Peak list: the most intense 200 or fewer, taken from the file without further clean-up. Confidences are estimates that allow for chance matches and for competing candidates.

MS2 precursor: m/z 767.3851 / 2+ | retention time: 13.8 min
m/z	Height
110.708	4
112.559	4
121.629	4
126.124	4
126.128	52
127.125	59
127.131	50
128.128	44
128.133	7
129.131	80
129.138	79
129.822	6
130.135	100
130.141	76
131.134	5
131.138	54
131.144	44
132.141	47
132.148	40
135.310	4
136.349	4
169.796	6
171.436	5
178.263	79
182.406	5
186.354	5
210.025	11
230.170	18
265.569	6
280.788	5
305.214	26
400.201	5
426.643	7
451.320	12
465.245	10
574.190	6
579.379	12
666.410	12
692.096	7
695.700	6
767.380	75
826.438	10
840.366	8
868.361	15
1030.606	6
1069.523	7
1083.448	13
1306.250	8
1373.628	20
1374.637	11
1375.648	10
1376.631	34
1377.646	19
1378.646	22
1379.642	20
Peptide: [+304.2071]-C[+57.0215]ENC[+57.0215]SGAK[+304.2071] [0.99]
Formula: C49[13C]14H106N14[15N]4O21S2
Precursor error: -1.0 ppm
Share of listed intensity explained: 73%
Bonds covered: 5 of 7
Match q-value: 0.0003
Protein: DnaJ homolog subfamily A member 4 (Dnaja4, Q9JMC3)
Residues: 194-201
Species: Mus musculus
Precursor neutral mass: 1532.756 Da
Order not fixed by the main ion series: E2-N3, G6-A7
Matched peaks: 130.135 is tag reporter, 129.131 is tag reporter, 129.138 is tag reporter, 130.141 is tag reporter, 767.380 is parent++, 127.125 is tag reporter, 131.138 is tag reporter, 126.128 is tag reporter, 127.131 is tag reporter, 132.141 is tag reporter, 128.128 is tag reporter, 131.144 is tag reporter, 132.148 is tag reporter, 305.214 is cleaved tag, 868.361 is b4+, 1083.448 is b7+, 451.320 is y1+, 579.379 is y3+, 666.410 is y4+, 465.245 is b1+, 826.438 is y5+, 840.366 is a4+, 1069.523 is y7+, 128.133 is tag reporter, 131.134 is tag reporter, 126.124 is tag reporter

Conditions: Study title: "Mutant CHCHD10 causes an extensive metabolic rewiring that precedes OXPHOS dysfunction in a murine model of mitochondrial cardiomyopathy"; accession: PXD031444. The sample analysed here came from Mus musculus. Conditions of this sample: material: heart. The protease used was trypsin. For these measurements the instrument was Orbitrap Fusion Lumos and fragmentation was done by HCD.